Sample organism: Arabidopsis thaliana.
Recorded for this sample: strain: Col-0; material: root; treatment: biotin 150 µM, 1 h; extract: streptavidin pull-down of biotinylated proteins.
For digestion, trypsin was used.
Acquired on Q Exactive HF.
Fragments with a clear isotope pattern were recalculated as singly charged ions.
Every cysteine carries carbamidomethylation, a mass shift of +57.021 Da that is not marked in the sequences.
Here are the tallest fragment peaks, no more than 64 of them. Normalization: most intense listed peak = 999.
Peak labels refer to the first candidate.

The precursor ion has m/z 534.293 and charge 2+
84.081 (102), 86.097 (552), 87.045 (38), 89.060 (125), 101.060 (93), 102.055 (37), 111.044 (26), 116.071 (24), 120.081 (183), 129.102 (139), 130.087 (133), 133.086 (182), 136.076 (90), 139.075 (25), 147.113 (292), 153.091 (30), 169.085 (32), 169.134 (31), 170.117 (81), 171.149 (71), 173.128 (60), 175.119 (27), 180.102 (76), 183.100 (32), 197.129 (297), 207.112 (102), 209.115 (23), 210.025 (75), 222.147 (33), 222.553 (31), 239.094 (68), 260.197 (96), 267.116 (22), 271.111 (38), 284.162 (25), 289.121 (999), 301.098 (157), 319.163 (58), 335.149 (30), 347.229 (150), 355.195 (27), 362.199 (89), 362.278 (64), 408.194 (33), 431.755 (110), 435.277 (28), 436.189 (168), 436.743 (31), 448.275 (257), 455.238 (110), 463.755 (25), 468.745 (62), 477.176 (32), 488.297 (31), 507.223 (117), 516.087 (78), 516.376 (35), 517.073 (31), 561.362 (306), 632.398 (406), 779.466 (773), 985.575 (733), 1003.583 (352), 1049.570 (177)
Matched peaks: 147.113 -> y1, 260.197 -> y2, 347.229 -> y3, 448.275 -> y4, 561.362 -> y5, 632.398 -> y6, 779.466 -> y7, 463.755 -> y8^2, 289.121 -> b2, 436.189 -> b3, 507.223 -> b4, 129.102 -> y1-H2O, 130.087 -> y1-NH3, 431.755 -> y8-CH4SO^2, 455.238 -> y8-NH3^2, 271.111 -> b2-H2O, 408.194 -> a3, 84.081 -> immonium K-NH3, 86.097 -> immonium L/I, 120.081 -> immonium F
Call: (+27.99)-IM(+15.99)FALTSIK
ID confidence: fairly confident
Modifications: formylation on the N-terminus and oxidation on M2; Chemical formula: C49H82N10O14S; Calculated mass: 1066.5733 Da; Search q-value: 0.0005; Neutral mass: 1066.571 Da; Order not shown by the fragments: none